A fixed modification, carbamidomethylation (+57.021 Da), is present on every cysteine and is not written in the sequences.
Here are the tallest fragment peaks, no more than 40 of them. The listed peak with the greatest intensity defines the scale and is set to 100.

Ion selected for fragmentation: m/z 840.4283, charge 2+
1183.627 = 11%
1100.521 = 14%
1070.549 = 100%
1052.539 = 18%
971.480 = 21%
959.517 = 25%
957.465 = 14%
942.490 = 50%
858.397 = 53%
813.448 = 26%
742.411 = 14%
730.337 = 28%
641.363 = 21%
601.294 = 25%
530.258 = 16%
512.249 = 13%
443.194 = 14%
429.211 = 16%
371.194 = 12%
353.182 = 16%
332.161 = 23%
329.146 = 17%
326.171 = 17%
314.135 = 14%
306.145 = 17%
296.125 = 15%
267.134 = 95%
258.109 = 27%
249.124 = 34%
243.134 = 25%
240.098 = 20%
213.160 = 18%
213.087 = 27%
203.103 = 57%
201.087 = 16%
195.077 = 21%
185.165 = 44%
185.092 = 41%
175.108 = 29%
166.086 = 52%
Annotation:
166.086,y1 +F
267.134,y2 +T
213.160,b2 +IV
641.363,b6
742.411,b7 +T
813.448,b8 +A
942.490,b9 +E
1070.549,b10 +Q
1183.627,b11 +I
249.124,y2-H2O
1052.539,b10-H2O
185.165,a2
175.108,int(TT-CO)
185.092,int(TT-H2O)
201.087,int(AE)
203.103,int(TT)
240.098,int(EQ-H2O)
243.134,int(IE)
258.109,int(EQ)
329.146,int(AEQ)
353.182,int(EQI-H2O)
371.194,int(EQI)
429.211,int(KGNE)
Top candidate: IVKGNETAEQIETTF
Probability correct: 0.99
Other contenders: none found
Bond coverage: 9 of 14; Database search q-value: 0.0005; Source protein: Monoglyceride lipase faah-4 (faah-4, Q9U217); Position in protein: 73-87; Taxon: Caenorhabditis elegans; Precursor neutral mass: 1678.842 Da; Termini: one end was not made by the enzyme

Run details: The sample was prepared from Caenorhabditis elegans. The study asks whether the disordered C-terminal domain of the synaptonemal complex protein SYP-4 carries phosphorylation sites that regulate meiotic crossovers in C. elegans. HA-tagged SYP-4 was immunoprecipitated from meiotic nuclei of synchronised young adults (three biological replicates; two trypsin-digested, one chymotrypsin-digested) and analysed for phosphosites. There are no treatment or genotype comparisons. Sample details: strain: syp-4::ha(ie29); gfp::cosa-1(meIs8); genotype: HA-tagged SYP-4, GFP-tagged COSA-1; material: meiotic nuclei from germline; time: young adult (48 hours after L1); medium: peptone-enriched nematode growth medium with E. coli OP50; treatment: bait: anti-HA antibody (SYP-4::HA); extract: anti-HA immunoprecipitation, in-gel digestion. Peptides were generated by digestion with chymotrypsin.